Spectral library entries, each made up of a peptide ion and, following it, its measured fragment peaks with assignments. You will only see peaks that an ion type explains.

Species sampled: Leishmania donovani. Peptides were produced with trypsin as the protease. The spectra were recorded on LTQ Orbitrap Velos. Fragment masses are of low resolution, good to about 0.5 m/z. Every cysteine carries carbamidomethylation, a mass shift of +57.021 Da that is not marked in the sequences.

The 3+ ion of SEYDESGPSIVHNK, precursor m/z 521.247
189.0	582	a2
199.1	111	b2-H2O
217.1	912	b2
249.1	77	y4++
261.1	103	y2
380.2	138	b3
398.3	89	y3
495.2	71	b4
497.3	131	y4
591.7	107	y11++
624.4	69	b5
673.5	999	y12++
697.4	57	y6
794.5	54	y7
Assignment confidence: near certain, 99%